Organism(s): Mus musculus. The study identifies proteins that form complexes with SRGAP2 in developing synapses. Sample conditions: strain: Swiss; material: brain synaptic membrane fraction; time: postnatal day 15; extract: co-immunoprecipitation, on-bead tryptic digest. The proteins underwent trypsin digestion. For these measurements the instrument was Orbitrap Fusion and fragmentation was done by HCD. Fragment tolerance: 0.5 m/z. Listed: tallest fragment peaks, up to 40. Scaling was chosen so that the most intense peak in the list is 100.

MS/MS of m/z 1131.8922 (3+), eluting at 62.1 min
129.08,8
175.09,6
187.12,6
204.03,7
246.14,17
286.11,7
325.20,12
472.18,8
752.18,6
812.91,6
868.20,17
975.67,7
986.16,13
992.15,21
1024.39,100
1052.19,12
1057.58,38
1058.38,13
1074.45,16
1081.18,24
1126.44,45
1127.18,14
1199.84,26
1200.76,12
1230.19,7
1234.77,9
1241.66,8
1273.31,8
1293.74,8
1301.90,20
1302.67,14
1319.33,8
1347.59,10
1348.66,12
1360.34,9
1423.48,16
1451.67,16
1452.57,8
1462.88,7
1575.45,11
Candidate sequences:
1. [-17.0265]-QLPVQQDGFHTLPYQRGPAGPGPGPGSGAAPEAR (good, 90%)
Molecular formula: C150H225N45O46; Calculated monoisotopic mass: 3392.6650 Da; Explained intensity: 55%; Cleavages seen: 14 of 33; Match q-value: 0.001; Neutral mass: 3392.655 Da
What each peak is:
y1: 175.09
y2: 246.14
y4: 472.18
y27+++ or b15++: 868.20
y21++: 975.67
y30+++: 992.15
y22++: 1024.39
y32+++: 1057.58
b21-H2O++: 1127.18
y25++: 1199.84
b11: 1234.77
b24++: 1241.66
y26++: 1273.31
y27++: 1301.90
b12: 1347.59
y16: 1348.66
y29++: 1423.48